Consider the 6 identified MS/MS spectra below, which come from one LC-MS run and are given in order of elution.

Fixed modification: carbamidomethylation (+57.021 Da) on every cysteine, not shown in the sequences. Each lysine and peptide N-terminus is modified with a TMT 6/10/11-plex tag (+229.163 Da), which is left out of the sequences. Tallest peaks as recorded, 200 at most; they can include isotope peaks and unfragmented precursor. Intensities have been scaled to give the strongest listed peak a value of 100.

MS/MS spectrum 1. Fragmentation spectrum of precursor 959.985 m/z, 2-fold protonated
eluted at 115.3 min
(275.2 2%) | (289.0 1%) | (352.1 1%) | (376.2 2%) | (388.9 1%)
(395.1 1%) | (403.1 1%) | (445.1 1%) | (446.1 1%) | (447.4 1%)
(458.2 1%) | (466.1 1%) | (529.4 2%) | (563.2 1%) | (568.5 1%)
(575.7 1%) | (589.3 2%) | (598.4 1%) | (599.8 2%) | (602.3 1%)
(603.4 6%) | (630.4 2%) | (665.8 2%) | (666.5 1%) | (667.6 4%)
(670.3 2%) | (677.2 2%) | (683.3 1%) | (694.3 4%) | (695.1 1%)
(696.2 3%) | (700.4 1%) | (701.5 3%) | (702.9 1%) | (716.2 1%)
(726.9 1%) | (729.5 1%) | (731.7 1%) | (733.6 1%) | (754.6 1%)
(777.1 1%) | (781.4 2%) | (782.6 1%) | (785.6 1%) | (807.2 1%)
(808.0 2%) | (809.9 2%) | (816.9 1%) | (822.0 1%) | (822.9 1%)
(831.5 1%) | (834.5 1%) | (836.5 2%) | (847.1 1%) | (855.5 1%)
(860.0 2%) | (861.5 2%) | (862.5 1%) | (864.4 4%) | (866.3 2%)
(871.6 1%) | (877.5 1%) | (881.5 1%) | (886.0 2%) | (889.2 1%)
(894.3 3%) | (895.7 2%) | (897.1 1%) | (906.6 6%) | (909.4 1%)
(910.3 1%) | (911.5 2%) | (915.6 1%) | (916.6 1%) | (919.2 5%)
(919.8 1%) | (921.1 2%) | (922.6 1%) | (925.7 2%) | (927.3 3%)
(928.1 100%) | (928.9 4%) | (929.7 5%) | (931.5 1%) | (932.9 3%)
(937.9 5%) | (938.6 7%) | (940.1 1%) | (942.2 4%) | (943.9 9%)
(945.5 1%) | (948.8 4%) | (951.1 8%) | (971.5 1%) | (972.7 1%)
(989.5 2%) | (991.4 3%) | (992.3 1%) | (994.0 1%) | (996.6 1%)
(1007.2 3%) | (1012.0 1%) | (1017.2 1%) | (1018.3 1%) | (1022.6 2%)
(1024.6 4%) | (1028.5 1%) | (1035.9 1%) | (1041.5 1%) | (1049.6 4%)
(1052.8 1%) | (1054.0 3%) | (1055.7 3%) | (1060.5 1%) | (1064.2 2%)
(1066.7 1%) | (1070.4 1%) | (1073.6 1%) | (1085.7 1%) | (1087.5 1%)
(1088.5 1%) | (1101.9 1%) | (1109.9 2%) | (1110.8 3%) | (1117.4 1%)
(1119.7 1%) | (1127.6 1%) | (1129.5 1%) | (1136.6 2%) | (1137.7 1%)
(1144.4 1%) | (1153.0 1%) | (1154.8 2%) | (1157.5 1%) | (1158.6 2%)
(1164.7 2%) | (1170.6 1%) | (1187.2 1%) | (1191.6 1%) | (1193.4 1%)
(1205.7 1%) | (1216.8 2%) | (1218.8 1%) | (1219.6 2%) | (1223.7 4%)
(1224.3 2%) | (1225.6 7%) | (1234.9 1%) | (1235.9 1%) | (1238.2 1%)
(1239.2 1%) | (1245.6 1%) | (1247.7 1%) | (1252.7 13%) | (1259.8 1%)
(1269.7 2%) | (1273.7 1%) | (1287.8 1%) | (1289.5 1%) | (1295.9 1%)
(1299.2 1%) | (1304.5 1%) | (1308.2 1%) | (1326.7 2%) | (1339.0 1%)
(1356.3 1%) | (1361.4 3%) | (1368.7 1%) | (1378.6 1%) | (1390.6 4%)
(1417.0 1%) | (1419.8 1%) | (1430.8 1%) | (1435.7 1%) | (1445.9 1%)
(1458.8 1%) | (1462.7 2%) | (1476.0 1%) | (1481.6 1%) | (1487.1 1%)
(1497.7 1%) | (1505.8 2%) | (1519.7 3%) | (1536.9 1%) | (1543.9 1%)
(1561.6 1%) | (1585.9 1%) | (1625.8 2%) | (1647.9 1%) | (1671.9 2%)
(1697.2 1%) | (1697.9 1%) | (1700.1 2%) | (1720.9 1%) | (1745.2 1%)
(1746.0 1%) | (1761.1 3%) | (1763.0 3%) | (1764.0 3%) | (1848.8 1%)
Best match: GLETAYCIDSM(ox)GK
Confidence in the match: 0.90
Peak annotations:
376.2 → y1
667.6 → y4
1055.7 → y7
1390.6 → y10
1519.7 → y11
529.4 → b3
701.5 → b5
864.4 → b6
1024.6 → b7
1252.7 → b9
808.0 → y12-18^2
951.1 → p-18^2

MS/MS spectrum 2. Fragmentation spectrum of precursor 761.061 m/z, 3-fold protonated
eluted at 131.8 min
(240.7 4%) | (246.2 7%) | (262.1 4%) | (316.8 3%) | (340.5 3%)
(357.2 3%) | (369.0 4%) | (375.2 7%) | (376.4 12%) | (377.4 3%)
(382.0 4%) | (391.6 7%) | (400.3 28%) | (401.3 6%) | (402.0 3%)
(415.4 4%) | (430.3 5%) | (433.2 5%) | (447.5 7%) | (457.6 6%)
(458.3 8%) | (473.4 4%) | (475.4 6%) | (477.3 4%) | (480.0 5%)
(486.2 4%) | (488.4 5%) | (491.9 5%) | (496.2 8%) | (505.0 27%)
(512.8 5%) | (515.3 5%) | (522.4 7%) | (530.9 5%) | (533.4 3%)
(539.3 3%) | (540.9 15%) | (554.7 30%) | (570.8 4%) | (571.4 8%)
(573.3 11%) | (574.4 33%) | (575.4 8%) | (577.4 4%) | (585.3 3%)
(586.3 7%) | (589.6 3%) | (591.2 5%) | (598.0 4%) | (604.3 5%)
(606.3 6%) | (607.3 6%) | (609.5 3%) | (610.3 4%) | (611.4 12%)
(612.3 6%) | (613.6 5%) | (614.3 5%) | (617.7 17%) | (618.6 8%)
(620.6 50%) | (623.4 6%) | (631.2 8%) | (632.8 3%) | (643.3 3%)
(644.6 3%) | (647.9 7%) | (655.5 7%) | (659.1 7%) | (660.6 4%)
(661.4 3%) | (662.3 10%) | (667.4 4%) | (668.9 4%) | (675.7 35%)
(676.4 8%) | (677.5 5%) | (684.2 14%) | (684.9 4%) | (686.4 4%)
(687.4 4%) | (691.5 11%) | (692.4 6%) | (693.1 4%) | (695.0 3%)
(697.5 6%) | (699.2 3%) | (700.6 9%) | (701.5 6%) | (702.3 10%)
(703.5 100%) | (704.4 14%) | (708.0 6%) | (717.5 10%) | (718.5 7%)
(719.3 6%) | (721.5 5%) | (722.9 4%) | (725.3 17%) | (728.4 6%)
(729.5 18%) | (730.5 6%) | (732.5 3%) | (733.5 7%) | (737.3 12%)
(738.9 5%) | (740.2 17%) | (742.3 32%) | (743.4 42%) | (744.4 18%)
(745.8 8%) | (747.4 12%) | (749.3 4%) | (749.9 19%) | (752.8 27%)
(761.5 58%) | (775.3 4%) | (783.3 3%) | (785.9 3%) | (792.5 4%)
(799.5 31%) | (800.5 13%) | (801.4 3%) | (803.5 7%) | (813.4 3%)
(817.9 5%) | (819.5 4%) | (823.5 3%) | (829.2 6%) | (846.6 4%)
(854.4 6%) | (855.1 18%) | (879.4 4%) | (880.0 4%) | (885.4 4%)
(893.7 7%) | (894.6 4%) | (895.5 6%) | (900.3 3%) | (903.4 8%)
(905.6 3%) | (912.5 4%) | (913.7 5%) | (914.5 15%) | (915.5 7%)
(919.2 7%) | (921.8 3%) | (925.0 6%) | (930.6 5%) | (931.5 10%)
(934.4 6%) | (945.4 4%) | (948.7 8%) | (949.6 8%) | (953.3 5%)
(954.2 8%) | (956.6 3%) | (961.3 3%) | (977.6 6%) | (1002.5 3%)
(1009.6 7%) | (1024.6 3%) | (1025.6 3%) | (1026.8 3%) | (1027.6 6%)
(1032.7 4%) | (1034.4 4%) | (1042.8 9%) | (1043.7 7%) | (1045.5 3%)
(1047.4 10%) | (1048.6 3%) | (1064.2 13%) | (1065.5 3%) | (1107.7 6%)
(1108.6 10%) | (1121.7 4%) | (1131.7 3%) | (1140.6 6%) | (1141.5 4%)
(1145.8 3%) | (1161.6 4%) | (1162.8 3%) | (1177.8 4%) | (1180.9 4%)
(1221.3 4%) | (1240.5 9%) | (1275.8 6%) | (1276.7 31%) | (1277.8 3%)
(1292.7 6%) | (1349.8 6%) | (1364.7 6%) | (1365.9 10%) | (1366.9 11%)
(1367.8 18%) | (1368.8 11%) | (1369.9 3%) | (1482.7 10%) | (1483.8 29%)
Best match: GCPFTSFNVQDPQPTK
Confidence in the match: 0.99
Peak annotations:
376.4 → y1
477.3 → y2
574.4 → y3
799.5 → y5
400.3 → y5^2
914.5 → y6
1042.8 → y7
745.8 → y11^2
691.5 → b4
792.5 → b5
879.4 → b6
1140.6 → b8
620.6 → b9^2
1367.8 → b10
1482.7 → b11
742.3 → b11^2
611.4 → b9-18^2
675.7 → b10-18^2
702.3 → y4 or y10^2
377.4 → y1 iso1
575.4 → y3 iso1
692.4 → b4 iso1
800.5 → y5 iso1
915.5 → y6 iso1
1043.7 → y7 iso1
1141.5 → b8 iso1
1368.8 → b10 iso1

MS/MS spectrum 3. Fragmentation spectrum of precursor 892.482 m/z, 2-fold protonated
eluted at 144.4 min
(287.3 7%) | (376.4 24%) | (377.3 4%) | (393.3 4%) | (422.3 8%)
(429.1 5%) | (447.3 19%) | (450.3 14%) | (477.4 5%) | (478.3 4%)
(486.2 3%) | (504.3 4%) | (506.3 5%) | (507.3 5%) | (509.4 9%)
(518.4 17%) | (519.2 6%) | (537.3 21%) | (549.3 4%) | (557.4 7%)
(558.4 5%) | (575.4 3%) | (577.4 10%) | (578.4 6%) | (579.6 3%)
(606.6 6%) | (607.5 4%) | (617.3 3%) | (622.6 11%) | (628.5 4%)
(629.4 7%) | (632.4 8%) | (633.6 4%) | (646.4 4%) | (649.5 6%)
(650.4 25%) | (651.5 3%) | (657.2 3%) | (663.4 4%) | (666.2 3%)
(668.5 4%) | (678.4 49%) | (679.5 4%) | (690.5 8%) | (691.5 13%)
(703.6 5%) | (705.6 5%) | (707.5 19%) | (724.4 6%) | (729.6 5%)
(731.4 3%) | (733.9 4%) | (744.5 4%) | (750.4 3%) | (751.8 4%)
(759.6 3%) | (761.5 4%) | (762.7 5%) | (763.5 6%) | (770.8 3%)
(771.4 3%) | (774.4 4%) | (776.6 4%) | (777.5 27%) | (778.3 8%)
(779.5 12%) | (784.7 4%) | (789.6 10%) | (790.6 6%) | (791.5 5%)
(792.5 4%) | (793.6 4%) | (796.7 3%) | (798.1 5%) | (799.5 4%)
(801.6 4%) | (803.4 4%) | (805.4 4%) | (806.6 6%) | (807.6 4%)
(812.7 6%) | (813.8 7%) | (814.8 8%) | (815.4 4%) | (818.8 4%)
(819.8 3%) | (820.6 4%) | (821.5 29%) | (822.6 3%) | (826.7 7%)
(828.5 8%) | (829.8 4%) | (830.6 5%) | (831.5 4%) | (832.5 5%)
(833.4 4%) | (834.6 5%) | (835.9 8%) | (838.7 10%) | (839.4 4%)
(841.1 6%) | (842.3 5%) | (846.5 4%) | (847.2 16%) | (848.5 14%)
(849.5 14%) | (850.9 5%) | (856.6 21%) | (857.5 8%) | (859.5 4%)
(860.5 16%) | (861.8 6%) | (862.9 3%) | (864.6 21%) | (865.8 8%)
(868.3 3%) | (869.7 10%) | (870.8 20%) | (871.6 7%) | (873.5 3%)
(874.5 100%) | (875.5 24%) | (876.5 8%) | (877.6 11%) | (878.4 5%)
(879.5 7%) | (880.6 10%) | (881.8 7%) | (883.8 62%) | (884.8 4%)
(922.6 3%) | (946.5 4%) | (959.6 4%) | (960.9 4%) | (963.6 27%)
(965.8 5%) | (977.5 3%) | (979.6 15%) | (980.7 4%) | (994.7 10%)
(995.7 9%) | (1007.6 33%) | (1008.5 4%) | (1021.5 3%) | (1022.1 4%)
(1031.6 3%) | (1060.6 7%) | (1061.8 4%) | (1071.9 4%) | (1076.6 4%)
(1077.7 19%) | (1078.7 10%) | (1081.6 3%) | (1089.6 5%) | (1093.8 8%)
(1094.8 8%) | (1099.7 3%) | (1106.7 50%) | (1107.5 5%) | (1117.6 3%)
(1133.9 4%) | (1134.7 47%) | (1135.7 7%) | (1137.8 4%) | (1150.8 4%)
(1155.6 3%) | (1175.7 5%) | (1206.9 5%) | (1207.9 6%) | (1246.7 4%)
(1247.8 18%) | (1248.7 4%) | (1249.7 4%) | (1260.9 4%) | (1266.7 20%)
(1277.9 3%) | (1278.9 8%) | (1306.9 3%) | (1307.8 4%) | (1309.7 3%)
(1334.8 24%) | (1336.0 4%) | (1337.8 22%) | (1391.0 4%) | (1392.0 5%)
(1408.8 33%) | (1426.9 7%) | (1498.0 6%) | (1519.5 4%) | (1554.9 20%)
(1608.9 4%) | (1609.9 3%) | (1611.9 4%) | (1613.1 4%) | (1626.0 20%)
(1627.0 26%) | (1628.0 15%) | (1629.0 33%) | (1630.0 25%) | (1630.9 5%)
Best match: GYSLGNWVCAAK
Confidence in the match: 0.99
Peak annotations:
376.4 → y1
447.3 → y2
518.4 → y3
678.4 → y4
777.5 → y5
963.6 → y6
1077.7 → y7
1134.7 → y8
1247.8 → y9
1334.8 → y10
287.3 → b1
450.3 → b2
537.3 → b3
650.4 → b4
707.5 → b5
821.5 → b6
1007.6 → b7
1106.7 → b8
1266.7 → b9
1337.8 → b10
1408.8 → b11
1060.6 → y7-17
1117.6 → y8-17
632.4 → b4-18
1089.6 → b8-17
422.3 → a2
509.4 → a3
622.6 → a4
979.6 → a7
883.8 → p-18^2
377.3 → y1 iso1
519.2 → y3 iso1
633.6 → b4-18 iso1
651.5 → b4 iso1
778.3 → y5 iso1
822.6 → b6 iso1
1008.5 → b7 iso1
1061.8 → y7-17 iso1
1078.7 → y7 iso1
1107.5 → b8 iso1
1135.7 → y8 iso1
1336.0 → y10 iso1

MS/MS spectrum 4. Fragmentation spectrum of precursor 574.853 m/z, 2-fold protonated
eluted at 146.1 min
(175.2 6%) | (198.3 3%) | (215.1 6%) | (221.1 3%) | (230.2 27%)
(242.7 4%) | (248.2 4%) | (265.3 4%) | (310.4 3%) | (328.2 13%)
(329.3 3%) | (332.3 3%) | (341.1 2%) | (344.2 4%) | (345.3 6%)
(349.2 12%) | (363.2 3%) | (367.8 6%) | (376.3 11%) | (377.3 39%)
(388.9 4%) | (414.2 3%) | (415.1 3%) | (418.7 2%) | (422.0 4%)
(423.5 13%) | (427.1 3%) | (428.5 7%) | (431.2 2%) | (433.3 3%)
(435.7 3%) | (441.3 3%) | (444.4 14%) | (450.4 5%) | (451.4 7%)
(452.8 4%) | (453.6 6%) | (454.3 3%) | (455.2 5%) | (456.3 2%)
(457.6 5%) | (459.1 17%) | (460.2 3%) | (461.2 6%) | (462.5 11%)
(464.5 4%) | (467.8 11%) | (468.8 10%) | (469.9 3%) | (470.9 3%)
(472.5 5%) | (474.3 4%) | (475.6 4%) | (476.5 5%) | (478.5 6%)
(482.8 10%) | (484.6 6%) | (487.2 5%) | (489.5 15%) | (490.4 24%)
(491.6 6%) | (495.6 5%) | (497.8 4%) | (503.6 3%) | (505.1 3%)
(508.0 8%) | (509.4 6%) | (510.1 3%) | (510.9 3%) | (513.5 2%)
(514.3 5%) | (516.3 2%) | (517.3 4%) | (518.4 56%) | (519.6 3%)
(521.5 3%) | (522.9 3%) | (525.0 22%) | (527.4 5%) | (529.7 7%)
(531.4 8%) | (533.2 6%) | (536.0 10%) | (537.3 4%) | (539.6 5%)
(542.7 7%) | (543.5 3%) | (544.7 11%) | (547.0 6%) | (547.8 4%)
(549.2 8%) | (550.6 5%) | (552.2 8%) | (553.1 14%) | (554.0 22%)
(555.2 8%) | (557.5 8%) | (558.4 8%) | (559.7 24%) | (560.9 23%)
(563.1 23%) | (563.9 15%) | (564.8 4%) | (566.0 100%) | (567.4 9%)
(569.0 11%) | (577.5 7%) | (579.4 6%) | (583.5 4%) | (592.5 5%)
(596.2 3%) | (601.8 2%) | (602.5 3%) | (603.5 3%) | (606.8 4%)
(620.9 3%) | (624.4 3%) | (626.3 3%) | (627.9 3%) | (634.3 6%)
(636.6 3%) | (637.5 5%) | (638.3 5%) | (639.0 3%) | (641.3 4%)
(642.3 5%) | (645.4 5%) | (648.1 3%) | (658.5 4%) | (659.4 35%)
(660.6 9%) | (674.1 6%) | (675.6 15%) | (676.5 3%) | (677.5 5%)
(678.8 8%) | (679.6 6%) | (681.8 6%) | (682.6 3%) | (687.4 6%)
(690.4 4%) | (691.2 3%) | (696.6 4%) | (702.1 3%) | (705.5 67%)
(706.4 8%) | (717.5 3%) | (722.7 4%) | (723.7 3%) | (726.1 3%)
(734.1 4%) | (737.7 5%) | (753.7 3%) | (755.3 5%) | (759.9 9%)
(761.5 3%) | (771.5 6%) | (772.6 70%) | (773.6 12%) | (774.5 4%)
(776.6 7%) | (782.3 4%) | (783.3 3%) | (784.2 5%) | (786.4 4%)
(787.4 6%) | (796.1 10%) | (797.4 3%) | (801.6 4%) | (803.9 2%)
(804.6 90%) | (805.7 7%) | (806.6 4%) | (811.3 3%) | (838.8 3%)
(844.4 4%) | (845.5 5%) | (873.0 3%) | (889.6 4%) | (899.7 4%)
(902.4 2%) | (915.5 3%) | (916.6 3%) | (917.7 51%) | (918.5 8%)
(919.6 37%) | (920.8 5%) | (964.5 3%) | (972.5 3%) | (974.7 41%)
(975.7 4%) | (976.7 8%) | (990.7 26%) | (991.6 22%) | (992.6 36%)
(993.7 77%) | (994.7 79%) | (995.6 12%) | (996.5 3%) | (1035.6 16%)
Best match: FLSQVLGR
Confidence in the match: 0.99
Peak annotations:
175.2 → y1
345.3 → y3
444.4 → y4
659.4 → y6
772.6 → y7
377.3 → b1
490.4 → b2
577.5 → b3
705.5 → b4
804.6 → b5
917.7 → b6
974.7 → b7
687.4 → b4-18
349.2 → a1
462.5 → a2
566.0 → p-18^2
491.6 → b2 iso1
660.6 → y6 iso1
706.4 → b4 iso1
773.6 → y7 iso1
805.7 → b5 iso1
918.5 → b6 iso1
975.7 → b7 iso1

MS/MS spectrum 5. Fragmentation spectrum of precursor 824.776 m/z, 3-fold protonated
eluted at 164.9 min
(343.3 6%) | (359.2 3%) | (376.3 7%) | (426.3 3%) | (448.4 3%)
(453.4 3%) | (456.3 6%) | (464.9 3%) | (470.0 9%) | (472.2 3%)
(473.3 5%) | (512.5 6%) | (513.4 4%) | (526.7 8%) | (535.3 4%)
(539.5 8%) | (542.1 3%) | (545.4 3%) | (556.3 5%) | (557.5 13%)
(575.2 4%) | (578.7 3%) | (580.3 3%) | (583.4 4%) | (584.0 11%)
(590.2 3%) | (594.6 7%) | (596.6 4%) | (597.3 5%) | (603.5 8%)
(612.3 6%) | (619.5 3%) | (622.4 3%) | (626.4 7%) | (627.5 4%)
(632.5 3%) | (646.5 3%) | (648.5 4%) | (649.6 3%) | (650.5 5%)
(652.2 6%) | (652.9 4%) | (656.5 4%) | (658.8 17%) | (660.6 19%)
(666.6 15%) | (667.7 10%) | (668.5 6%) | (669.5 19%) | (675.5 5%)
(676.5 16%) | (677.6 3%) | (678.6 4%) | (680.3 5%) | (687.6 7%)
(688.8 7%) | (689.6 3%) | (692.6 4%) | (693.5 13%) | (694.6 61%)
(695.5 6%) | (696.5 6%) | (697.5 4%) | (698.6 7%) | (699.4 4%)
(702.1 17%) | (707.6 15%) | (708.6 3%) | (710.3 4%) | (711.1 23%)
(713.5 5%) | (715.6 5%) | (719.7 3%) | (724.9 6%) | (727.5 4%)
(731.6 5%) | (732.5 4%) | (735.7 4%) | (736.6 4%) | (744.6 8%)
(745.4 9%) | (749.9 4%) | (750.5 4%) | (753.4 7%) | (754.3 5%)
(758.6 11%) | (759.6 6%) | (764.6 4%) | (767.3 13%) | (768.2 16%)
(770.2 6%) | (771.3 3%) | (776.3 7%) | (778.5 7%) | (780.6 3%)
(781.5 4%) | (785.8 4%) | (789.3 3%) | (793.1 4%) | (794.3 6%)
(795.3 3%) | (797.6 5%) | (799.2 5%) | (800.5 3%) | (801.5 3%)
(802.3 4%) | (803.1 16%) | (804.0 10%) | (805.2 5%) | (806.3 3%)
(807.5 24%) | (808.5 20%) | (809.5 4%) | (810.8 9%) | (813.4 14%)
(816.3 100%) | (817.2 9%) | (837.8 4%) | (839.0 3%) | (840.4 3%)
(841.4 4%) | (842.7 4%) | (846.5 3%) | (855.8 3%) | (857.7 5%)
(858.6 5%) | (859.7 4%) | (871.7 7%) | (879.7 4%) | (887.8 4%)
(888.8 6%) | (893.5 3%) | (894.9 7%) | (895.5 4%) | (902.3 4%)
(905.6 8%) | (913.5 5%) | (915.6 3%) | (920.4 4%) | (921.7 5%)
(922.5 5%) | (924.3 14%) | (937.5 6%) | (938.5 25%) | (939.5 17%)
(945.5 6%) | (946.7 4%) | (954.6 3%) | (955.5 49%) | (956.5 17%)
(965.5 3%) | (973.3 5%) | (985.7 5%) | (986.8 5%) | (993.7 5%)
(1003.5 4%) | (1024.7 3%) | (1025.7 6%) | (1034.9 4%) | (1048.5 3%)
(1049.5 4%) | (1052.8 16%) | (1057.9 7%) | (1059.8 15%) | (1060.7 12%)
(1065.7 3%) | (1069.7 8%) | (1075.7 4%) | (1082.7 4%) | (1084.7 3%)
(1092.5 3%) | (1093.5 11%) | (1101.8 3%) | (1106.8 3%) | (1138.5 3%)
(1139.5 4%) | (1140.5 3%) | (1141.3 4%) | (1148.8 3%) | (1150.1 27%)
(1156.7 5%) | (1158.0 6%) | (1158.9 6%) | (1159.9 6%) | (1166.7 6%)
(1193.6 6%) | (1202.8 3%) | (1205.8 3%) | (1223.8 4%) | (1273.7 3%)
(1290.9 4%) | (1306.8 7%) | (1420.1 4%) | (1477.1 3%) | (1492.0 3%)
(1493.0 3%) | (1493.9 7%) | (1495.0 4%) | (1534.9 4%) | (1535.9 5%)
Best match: M(ox)AGILDVNPFSGSPQSPQLIR
Confidence in the match: 0.90
Peak annotations:
626.4 → y5
938.5 → y8
470.0 → y8^2
1025.7 → y9
658.8 → y12^2
707.6 → y13^2
846.5 → b6
945.5 → b7
1059.8 → b8
768.2 → b13^2
816.3 → b14^2
924.3 → b16^2
1093.5 → b19^2
1150.1 → b20^2
807.5 → b14-18^2
627.5 → y5 iso1
939.5 → y8 iso1
946.7 → b7 iso1
1060.7 → b8 iso1

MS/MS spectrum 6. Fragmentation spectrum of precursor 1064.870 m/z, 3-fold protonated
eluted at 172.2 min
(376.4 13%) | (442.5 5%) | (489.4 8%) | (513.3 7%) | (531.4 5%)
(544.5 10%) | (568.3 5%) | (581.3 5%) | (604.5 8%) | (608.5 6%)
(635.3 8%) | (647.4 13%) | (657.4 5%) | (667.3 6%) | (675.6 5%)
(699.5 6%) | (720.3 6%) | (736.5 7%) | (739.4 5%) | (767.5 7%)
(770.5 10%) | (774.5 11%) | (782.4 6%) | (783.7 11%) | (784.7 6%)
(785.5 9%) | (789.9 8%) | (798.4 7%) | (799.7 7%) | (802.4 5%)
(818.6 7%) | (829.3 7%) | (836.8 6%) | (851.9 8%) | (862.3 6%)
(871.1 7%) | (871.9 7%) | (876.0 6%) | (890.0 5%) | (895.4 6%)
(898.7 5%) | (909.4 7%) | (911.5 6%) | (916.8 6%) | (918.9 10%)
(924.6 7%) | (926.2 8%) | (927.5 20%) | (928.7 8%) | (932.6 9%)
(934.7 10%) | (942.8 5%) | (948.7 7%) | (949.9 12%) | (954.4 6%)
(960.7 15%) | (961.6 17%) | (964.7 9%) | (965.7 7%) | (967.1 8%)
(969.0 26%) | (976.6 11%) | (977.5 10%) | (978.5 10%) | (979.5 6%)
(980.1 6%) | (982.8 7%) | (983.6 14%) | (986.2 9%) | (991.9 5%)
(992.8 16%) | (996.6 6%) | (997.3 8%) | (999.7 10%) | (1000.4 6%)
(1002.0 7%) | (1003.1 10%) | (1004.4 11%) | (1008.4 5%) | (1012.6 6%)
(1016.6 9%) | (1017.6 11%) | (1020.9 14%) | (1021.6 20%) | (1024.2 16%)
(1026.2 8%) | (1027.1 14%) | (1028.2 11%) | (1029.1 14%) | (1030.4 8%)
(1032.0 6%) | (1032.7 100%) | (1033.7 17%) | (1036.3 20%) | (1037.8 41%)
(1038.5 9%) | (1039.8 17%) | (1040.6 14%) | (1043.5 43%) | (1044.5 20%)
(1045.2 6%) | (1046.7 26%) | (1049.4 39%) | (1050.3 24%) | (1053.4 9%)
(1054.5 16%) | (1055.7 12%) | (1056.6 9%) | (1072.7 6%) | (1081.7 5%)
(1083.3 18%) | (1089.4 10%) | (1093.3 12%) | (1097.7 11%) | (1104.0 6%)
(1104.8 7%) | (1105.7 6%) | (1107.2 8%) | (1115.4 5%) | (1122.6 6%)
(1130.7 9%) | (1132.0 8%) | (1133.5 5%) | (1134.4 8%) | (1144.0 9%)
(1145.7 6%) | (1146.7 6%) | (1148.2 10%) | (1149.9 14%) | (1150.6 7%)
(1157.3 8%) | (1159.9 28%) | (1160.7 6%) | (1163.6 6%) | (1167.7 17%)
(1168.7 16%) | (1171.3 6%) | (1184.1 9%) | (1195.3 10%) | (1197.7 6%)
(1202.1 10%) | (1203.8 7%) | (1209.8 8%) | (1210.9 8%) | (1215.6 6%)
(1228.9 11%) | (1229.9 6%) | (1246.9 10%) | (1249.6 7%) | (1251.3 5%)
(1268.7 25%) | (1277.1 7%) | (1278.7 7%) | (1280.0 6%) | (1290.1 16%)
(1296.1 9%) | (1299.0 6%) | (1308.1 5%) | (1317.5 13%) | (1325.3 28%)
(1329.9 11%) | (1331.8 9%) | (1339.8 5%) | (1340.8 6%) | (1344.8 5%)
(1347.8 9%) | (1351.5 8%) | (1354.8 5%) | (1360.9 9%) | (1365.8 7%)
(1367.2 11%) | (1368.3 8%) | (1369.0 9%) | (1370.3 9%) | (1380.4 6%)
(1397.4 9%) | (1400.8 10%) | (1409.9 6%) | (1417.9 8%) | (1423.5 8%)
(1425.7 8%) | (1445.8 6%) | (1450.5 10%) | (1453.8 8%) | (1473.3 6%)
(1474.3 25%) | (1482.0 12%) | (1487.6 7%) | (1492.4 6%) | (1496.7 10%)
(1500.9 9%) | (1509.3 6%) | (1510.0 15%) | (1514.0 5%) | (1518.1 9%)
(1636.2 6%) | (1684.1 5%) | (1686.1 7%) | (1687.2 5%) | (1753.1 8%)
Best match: LLTLEQPQGDSM(ox)M(ox)TCEQAQLLANLAR
Confidence in the match: 0.90
Peak annotations:
544.5 → y5
657.4 → y6
770.5 → y7
1097.7 → y10
992.8 → y17^2
1020.9 → y18^2
1369.0 → y24^2
1425.7 → y25^2
927.5 → b6
1148.2 → b18^2
1268.7 → b20^2
1325.3 → b21^2
1474.3 → b24^2
1510.0 → b25^2

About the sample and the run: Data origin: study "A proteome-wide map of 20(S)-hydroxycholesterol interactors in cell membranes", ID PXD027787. Material from Mus musculus was analysed. Recorded for this sample: strain: NIH3T3; material: cell lysate; extract: biotinylated 20(S)-hydroxycholesterol probe pulldown; method: TMT10plex labelling, real-time search. Digest: trypsin. Fragmentation = CID. Fragment masses are of low resolution, good to about 0.5 m/z.